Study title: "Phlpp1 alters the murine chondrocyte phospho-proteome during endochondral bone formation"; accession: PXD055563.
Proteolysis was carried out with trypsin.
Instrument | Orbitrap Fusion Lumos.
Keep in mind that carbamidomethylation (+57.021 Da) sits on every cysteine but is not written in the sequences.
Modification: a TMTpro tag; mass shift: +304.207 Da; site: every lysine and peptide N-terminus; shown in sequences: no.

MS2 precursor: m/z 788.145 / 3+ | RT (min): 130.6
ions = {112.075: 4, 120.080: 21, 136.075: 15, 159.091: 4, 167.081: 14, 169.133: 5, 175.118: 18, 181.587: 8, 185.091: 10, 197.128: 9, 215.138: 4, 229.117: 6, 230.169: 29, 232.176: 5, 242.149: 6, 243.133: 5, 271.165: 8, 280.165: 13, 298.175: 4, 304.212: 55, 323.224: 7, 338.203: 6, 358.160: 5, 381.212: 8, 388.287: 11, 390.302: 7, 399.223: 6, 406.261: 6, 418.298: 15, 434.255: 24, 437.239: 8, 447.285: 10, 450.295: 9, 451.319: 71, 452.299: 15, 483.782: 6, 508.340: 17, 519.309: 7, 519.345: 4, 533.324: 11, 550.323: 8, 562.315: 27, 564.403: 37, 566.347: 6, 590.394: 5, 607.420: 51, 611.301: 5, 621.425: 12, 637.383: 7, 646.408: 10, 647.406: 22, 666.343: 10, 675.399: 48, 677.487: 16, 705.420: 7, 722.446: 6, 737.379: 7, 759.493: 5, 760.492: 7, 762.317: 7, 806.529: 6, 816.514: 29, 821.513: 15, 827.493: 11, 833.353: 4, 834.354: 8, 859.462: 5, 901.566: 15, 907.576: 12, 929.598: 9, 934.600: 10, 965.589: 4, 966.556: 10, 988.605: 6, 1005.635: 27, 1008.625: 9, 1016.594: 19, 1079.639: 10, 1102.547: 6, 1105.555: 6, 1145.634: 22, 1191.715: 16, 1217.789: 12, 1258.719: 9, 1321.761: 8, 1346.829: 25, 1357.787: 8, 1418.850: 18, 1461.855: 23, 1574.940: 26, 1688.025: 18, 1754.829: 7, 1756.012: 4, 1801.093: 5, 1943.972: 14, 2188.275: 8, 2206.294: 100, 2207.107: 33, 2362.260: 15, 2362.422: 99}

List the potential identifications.
  EQLLLDELVALVDKR (very strong)

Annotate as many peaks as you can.
- 175.118: y1 +R
- 607.420: y2 +K
- 304.212: y2^2
- 722.446: y3 +D
- 821.513: y4 +V
- 934.600: y5 +L
- 1005.635: y6 +A
- 1217.789: y8 +LV
- 1346.829: y9 +E
- 1461.855: y10 +D
- 1574.940: y11 +L
- 1688.025: y12 +L
- 1801.093: y13 +L
- 434.255: b1 +E
- 562.315: b2 +Q
- 675.399: b3 +L
- 901.566: b5 +LL
- 1016.594: b6 +D
- 1145.634: b7 +E
- 1258.719: b8 +L
- 1357.787: b9 +V
- 1756.012: b13
- 590.394: y2-17
- 705.420: y3-17
- 988.605: y6-17
- 406.261: a1
- 647.406: a3
- 2362.422: parent
- 358.160: LDE internal
- 399.223: ALVD internal
- 760.492: LVDK internal
Apparently also in the isolation window: EVLLGIVGDLTIAESNCPR, charge 3, m/z 787.43; its peaks: b2 533.324, b3 646.408, b4 759.493, y6 762.317, b5 816.514, y7 833.353, b6 929.598